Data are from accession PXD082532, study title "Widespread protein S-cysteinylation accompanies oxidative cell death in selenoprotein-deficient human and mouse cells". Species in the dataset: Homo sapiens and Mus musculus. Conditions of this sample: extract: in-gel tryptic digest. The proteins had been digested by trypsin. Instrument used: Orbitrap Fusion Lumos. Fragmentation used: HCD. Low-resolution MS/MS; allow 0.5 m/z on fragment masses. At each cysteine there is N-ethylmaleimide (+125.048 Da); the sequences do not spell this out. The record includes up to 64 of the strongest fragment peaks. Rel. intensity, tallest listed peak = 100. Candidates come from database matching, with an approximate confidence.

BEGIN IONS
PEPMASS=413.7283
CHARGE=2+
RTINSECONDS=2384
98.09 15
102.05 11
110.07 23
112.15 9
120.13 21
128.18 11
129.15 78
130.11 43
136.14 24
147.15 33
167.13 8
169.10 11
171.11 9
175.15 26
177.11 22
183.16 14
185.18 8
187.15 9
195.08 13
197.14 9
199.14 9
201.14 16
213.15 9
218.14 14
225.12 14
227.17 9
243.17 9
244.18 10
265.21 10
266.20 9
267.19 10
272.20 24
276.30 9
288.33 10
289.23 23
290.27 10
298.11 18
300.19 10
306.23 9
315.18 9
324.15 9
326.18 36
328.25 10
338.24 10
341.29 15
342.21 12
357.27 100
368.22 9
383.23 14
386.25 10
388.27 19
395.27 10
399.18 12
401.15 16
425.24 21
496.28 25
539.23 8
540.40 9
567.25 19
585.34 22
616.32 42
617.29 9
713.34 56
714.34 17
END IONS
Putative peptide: LPCVAAK
Chance of being right: 90%
Competing matches: GACLLPK (5%)
Mods: only the fixed ones; Elemental formula: C37H63N9O10S; Precursor mass error: +0.2 ppm; Observed mass: 825.442 Da; Stretches of unproven order: none
Peak identities for the first candidate:
147.15  y1
218.14  y2
289.23  y3
388.27  y4
616.32  y5
713.34  y6
357.27  y6++
129.15  y1-H2O
201.14  y2-NH3
272.20  y3-NH3
183.16  a2
617.29  y5 13C
714.34  y6 13C